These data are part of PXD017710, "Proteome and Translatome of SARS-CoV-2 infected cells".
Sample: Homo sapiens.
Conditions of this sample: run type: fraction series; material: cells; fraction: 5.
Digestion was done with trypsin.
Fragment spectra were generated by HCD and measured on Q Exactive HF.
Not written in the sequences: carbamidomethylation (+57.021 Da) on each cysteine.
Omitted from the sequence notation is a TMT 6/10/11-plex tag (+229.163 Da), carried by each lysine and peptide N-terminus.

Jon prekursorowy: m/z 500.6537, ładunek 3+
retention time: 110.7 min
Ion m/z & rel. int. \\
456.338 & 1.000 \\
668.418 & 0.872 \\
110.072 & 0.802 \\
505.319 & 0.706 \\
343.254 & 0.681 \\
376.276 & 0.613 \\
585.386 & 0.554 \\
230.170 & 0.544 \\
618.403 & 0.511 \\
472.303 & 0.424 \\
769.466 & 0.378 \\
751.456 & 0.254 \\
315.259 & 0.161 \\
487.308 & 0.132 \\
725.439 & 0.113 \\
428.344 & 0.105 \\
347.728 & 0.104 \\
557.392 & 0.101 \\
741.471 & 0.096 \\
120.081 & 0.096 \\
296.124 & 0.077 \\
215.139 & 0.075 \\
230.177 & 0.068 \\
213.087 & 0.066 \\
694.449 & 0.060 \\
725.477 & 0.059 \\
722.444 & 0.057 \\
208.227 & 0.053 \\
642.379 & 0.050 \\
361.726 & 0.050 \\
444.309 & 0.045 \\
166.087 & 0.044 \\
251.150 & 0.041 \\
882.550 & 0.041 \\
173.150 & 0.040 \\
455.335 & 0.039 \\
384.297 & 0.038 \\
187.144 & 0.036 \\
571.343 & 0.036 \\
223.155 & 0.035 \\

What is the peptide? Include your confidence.
LLPDTILEK, near certain, 99%

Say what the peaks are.
int(TI-28) 187.144; int(PD) 213.087; int(TI) 215.139; intact tag 230.170; a1 315.259; b1 343.254; y1 376.276; a2 428.344; b2 456.338; y2-18 487.308; y2 505.319; y3 618.403; b4 668.418; a5 741.471; b5-18 751.456; b5 769.466; b6 882.550

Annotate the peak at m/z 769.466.
The m/z 769.466 peak is b5, meaning the first 5 residues (LLPDT), charge 1+.

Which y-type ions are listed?
y1, y2 and y3.

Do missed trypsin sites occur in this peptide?
It has none.